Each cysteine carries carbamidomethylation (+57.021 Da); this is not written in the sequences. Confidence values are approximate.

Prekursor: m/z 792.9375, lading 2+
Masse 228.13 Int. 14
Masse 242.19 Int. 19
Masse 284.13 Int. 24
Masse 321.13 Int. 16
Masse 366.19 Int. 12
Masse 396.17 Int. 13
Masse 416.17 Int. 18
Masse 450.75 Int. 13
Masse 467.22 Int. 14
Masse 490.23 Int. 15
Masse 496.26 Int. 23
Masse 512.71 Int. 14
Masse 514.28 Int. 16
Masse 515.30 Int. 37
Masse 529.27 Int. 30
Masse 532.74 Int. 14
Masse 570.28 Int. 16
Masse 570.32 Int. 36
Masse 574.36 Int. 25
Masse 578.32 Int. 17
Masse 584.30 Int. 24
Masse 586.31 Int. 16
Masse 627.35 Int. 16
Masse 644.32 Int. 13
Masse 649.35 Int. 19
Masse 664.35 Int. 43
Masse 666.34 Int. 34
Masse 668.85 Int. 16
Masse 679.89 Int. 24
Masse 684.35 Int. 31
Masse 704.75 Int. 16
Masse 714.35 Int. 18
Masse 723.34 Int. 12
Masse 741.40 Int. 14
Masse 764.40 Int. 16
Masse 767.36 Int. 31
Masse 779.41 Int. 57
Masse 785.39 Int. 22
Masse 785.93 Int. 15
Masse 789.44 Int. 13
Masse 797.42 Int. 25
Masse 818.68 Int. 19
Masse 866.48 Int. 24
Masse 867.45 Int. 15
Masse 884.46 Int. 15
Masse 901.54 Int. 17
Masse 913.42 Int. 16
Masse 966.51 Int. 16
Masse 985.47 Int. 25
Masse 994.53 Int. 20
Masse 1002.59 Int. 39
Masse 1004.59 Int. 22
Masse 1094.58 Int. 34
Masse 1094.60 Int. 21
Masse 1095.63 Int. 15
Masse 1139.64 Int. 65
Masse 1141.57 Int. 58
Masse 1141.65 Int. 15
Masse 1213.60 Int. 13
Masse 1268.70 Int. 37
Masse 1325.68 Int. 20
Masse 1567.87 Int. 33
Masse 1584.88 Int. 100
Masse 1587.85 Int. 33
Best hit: NLAFHTLSQEALLK (almost certain, 99%)
Mods: none | Chemical formula: C72H117N19O21 | Theoretical neutral mass: 1583.8671 Da | Share of listed intensity explained: 38% | Backbone bonds with an ion: 7 of 13 | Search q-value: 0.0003 | Protein match: Armadillo-like helical domain-containing protein 3 (Armh3, Q6PD19) | Measured neutral mass: 1583.860 Da | Residues whose order the peaks leave open: N1-F4, Q9-E10, A11-L12, L13-K14
Matched peaks:
mz,ion
416.17,int. SQEA
570.32,y10++
666.34,b6-H2O
684.35,b6
779.41,b7-H2O
797.42,b7
867.45,b8-NH3
884.46,b8
901.54,y8
994.53,b9-H2O
1002.59,y9
1139.64,y10
1141.57,b10
1268.70,y11-H2O
1325.68,b12
1584.88,prec

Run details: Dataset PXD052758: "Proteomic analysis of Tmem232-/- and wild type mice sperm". The sample under study is from Mus musculus. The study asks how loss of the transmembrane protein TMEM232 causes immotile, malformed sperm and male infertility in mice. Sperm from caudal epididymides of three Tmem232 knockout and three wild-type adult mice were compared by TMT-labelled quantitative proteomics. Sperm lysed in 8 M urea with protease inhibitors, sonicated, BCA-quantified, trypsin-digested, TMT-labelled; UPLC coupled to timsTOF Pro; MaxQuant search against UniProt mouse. Recorded for this sample: material: sperm from caudal epididymis; time: 8 weeks old; multiplexed genotypes: Tmem232 knockout and wild type. Enzyme used for proteolysis: trypsin. What were the spectra measured on? timsTOF Pro. Fragment m/z values are singly charged equivalents where a charge could be assigned, and as recorded otherwise.